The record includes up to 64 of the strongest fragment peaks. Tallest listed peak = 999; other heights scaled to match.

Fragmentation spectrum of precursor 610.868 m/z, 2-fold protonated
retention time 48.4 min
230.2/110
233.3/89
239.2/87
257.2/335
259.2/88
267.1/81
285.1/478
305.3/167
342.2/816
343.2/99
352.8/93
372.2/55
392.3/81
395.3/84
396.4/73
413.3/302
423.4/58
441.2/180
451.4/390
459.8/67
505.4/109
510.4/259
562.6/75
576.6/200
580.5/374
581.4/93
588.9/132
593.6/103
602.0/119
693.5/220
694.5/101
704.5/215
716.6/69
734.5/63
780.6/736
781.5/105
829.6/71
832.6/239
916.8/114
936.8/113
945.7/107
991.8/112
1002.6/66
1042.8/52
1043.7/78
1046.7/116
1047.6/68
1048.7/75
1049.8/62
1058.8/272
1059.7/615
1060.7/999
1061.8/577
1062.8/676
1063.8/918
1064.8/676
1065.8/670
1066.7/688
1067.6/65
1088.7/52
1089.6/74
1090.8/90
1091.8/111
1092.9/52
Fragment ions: 716.6 y6; 829.6 y7; 392.3 b1; 505.4 b2; 576.6 b3; 704.5 b4; 832.6 b5; 945.7 b6; 1046.7 b7; 372.2 y3-NH3; 259.2 y2-NH3 or y4 2+; 602.0 precursor-H2O 2+; 1047.6 b7 iso1
Peptide call: [TMTpro]-SLAQQLTR
Probability: 0.90
Matched intensity: 11%
Measured neutral mass: 1219.721 Da
Order not shown by the fragments: none

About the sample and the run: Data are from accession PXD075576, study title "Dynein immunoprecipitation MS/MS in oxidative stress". In terms of species, the sample is from Homo sapiens. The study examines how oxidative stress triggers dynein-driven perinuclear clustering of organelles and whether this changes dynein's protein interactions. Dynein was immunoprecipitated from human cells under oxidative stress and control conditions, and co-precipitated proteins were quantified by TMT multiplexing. Protease for the digest: trypsin. Instrument used: Orbitrap Eclipse. Fragmentation used: HCD. Fragments were measured at unit resolution, so match them within 0.5 m/z.